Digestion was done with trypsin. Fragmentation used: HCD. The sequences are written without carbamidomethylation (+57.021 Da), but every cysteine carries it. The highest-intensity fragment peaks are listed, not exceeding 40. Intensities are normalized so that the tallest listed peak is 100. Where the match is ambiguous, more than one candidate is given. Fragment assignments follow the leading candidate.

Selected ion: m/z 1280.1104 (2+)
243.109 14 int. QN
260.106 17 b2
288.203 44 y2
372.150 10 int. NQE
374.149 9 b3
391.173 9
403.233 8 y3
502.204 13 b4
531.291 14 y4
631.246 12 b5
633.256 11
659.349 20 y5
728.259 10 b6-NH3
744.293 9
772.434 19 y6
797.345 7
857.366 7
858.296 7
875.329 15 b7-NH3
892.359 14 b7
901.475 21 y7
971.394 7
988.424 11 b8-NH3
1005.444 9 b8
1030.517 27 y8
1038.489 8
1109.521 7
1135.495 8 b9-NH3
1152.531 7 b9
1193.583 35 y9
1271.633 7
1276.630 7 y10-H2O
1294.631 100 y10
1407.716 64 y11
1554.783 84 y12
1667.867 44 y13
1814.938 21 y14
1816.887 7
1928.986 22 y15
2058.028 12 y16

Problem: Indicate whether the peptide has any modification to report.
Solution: Modifications to report: none.

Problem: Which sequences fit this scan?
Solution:
- MQNQENFLFITYEELQQDLR (99%)